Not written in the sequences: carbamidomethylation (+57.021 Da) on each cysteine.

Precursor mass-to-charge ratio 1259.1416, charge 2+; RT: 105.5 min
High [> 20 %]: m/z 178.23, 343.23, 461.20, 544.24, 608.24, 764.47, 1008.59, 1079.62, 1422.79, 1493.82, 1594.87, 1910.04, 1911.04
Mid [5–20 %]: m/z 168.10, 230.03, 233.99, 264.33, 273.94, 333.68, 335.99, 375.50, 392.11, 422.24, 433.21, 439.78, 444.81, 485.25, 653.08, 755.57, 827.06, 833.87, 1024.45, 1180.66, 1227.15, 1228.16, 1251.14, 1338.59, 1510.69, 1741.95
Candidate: PAYEM[Oxidation]PAFTAELTAPFPPVGAPVK
Confidence: 85%
Not ruled out: none of these (15%)
Elemental formula: C119H177N25O33S | Monoisotopic mass: 2516.2661 Da | Intensity explained: 66% | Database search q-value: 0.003 | From protein: Collagen alpha-1(VIII) chain (COL8A1, P27658) | Location: 611-634 | Protein's organism: Homo sapiens | Stretches of unproven order: P1-E4, P6-A7, E11-L12, P15-F16, P17-A21, P22-K24
Assignments: 343.23 [y3], 764.47 [y8], 1008.59 [y10], 1079.62 [y11], 1180.66 [y12], 1422.79 [y14], 1493.82 [y15], 1594.87 [y16], 1741.95 [y17], 1910.04 [y19], 461.20 [b4], 608.24 [b5], 1024.45 [b9], 544.24 [b5-CH4SO], 433.21 [a4], 422.24 [int. PPVGA], 1911.04 [y19 isotope]

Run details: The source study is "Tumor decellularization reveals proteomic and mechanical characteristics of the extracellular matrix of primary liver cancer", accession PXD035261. Organism(s): Homo sapiens. The peptides come from proteins digested with trypsin. Fragment spectra were generated by HCD and measured on Orbitrap Fusion Lumos.